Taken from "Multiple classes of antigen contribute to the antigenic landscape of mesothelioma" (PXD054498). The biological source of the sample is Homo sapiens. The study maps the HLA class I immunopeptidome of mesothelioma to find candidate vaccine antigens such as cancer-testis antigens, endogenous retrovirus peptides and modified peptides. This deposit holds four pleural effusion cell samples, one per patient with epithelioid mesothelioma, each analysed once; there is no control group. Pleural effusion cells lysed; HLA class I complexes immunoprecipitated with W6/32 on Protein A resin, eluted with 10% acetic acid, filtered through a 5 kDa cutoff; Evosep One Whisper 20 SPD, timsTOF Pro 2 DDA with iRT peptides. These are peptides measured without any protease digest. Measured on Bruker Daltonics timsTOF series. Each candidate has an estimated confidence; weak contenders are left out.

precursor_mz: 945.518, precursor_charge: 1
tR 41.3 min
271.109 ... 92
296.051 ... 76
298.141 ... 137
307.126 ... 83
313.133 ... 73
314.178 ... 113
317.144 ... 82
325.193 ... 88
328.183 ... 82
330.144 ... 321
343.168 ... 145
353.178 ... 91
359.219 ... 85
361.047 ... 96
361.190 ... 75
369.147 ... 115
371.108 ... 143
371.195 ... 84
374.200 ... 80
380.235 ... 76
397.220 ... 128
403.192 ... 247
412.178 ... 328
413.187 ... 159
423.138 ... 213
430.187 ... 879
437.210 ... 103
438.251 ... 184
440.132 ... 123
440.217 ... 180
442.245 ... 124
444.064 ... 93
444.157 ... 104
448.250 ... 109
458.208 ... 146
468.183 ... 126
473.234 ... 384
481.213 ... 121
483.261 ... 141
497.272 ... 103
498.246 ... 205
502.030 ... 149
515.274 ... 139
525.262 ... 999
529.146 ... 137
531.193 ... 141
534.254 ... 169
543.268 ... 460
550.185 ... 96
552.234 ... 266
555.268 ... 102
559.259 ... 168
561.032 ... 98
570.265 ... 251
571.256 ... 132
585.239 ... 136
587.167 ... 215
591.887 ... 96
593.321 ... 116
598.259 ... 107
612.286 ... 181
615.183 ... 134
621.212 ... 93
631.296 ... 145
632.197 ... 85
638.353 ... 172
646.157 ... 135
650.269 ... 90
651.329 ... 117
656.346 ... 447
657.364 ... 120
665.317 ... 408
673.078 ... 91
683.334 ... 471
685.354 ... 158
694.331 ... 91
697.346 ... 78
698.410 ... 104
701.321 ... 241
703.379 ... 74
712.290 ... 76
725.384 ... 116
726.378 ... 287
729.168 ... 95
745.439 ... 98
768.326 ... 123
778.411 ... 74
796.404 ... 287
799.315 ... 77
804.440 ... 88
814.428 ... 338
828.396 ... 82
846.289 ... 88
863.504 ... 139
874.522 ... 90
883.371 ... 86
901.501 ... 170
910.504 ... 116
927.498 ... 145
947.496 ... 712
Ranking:
1. AEQTIISAL - 99%
PTMs: none
Chemical formula: C41H72N10O15
Calculated mass: 944.5179 Da
Matched intensity: 28%
Protein's organism: Homo sapiens
Interpreted peaks: 745.439 -> y7 | 430.187 -> b4 | 543.268 -> b5 | 656.346 -> b6 | 814.428 -> b8 | 412.178 -> b4-H2O | 525.262 -> b5-H2O | 638.353 -> b6-H2O | 725.384 -> b7-H2O | 726.378 -> b7-NH3 | 796.404 -> b8-H2O | 515.274 -> a5 | 927.498 -> prec-H2O | 413.187 -> b4-H2O isotope